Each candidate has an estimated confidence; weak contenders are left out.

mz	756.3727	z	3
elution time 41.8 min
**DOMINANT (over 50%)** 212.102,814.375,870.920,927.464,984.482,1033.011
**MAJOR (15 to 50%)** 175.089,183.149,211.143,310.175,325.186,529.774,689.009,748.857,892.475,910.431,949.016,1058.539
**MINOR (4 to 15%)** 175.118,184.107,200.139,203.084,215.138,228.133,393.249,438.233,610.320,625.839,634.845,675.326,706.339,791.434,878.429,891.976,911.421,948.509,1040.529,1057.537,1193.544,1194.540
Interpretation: AMPNILMFRPADGNETAGAYK
Reliability: firm
PTMs: none; Share of listed intensity explained: 75%; Backbone bonds with an ion: 12 of 20; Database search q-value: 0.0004; Observed mass: 2266.096 Da; Stretches of unproven order: A1-M2, P10-D12, G13-E15, T16-A17, G18-A19, Y20-K21
Fragment annotation: 175.089: a2+, 184.107: int PN-CO, 200.139: int NI-CO, 203.084: b2+, 212.102: int PN, 228.133: int NI, 310.175: y2+, 325.186: int PNI, 438.233: y4+, 610.320: y6+, 675.326: y13++, 689.009: y19+++, 748.857: y14++, 814.375: y15++, 870.920: y16++, 910.431: y9+, 927.464: y17++, 984.482: y18++, 1033.011: y19++, 1057.537: b9-NH3+, 1193.544: y12+, 1194.540: y12+ isotope

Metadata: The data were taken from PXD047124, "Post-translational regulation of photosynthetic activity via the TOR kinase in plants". This sample is of Nicotiana benthamiana origin. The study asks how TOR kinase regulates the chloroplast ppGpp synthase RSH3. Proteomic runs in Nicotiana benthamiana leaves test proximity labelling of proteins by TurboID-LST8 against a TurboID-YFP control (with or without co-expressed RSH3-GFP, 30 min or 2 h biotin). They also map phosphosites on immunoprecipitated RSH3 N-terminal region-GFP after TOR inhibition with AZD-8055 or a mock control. Agroinfiltrated leaves; biotin-labelled proteins enriched on streptavidin beads, or GFP-fusions immunoprecipitated with anti-GFP nanobody beads; on-bead or S-trap trypsin digestion; C18 nanoLC, Q Exactive Plus positive mode, top-10 DDA. Proteolysis: trypsin. The spectra were recorded with HCD fragmentation.